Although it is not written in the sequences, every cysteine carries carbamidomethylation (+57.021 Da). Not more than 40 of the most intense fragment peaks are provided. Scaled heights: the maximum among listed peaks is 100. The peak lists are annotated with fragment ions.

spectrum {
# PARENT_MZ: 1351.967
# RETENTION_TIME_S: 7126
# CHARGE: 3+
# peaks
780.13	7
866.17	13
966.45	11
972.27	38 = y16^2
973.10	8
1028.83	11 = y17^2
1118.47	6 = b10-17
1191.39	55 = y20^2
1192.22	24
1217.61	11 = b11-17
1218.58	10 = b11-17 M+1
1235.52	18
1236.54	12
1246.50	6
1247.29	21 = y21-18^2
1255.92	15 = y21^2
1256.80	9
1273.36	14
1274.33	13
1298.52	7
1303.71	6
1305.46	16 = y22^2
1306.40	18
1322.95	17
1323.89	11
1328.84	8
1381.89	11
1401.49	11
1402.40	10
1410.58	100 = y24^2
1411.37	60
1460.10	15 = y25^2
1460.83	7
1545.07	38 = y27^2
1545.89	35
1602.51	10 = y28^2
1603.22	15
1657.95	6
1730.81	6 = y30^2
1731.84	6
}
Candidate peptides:
1) YASICQQNGLVPIVEPEVIPDGDHDLEHCQ[Deamidated]YVTEK	0.15
2) YASICQQN[Deamidated]GLVPIVEPEVIPDGDHDLEHCQYVTEK	0.15
The fragments leave the site open.
Precursor neutral mass: 4052.879 Da

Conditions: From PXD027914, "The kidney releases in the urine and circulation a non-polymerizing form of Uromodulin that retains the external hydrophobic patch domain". The sample derives from Homo sapiens. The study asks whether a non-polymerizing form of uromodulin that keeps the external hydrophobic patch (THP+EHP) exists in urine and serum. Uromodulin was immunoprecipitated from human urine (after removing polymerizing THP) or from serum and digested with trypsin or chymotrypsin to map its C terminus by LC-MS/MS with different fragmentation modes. Recorded for this sample: method: Orbitrap Fusion Lumos, trypsin digest, CID. The digesting enzyme was trypsin. Note that fragmentation was by CID. MS2 resolution: low (0.5 m/z tolerance).